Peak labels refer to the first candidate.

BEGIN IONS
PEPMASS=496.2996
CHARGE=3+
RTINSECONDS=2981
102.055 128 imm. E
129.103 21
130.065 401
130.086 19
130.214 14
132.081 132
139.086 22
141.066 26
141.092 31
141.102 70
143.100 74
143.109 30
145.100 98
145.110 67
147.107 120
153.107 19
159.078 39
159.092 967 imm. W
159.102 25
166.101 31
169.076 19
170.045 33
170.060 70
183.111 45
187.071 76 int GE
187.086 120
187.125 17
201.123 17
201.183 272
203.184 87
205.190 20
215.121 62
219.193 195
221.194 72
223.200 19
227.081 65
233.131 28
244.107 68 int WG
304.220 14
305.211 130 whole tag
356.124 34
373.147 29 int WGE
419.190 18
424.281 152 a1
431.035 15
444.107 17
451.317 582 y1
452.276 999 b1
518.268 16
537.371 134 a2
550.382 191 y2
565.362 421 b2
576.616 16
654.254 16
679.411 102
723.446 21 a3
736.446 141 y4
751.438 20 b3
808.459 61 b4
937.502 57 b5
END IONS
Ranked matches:
- [+304.2054]-FIWGEVK[+304.2054] (confident, 98%)
Mods: an iTRAQ 8-plex tag on the N-terminus and an iTRAQ 8-plex tag on K7; Calculated mass: 1485.8805 Da; Precursor mass error: -2.4 ppm; Backbone bonds with an ion: 6 of 6; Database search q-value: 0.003; Measured neutral mass: 1485.877 Da; Residues whose order the peaks leave open: none

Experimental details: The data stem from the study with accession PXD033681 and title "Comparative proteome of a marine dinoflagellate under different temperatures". The sample comes from Prorocentrum donghaiense. Sample conditions: material: cells; medium: K medium in filtered seawater (30 psu); itraq mix: 19, 22, 25 and 28 °C, two biological replicates each. Peptides were produced with trypsin as the protease. The instrument in this experiment was Q Exactive; ions were fragmented by HCD.